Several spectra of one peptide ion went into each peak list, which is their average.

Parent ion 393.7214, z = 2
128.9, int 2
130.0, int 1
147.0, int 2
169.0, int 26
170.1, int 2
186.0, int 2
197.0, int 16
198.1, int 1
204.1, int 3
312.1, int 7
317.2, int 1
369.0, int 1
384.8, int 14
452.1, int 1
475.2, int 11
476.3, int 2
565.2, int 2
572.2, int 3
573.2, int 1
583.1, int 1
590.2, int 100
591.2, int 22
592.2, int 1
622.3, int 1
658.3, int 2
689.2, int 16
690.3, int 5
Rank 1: PVDGTIGK
Confidence: high, 99%
Lower-ranked matches: none in contention
Mods: none | Formula: C34H59N9O12 | Calculated mass: 785.4283 Da | Residues the ladder does not order: G4-I6, G7-K8
Fragment annotation:
m/z 128.9: y(1)-H2O+
m/z 169.0: a(2)+
m/z 197.0: b(2)+
m/z 204.1: y(2)+
m/z 312.1: b(3)+
m/z 384.8: precursor-H2O++
m/z 475.2: y(5)+
m/z 476.3: y(5)+ M+1
m/z 565.2: b(6)-H2O+
m/z 572.2: y(6)-H2O+
m/z 590.2: y(6)+
m/z 591.2: y(6)+ M+1
m/z 689.2: y(7)+
m/z 690.3: y(7)+ M+1

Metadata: Sample species: Escherichia coli. Fragmentation mode: CID. Expect fragment mass errors of up to 0.5 m/z.